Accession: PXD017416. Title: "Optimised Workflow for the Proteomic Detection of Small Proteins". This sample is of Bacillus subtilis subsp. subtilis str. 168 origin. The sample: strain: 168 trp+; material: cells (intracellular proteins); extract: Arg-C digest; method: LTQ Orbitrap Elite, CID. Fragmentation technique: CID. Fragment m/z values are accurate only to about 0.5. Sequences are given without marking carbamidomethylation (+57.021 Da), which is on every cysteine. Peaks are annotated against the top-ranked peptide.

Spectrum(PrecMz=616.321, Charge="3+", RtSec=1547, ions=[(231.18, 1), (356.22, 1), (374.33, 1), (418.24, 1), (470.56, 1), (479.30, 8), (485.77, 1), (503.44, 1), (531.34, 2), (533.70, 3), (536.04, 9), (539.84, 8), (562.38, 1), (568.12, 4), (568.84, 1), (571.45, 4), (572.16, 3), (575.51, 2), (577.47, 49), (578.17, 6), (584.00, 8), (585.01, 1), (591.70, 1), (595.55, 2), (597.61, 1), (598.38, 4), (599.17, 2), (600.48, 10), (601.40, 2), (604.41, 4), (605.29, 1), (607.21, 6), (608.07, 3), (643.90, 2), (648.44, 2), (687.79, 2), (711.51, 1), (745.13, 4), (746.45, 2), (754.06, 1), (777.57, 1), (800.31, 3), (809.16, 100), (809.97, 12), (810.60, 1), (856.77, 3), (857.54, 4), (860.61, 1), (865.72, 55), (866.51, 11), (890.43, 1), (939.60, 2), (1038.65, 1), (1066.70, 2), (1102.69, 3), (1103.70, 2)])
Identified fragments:
479.30,b_8++
536.04,b_9++ +L
600.48,b_10++ +E
643.90,b_11++ +S
745.13,b_13++ +SD
809.16,b_14++ +Q
539.84,b_14+++
865.72,b_15++ +L
577.47,b_15+++
939.60,b_8-H2O
Top hit: RENTKQTVLESSDQLV
Reliability: high, 99%
Mods: none | Formula: C76H131N23O30 | Calculated mass: 1845.9432 Da | Share of listed intensity explained: 67% | Bond coverage: 7 of 15 | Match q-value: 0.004 | Protein: N5-carboxyaminoimidazole ribonucleotide mutase (purE, P12044)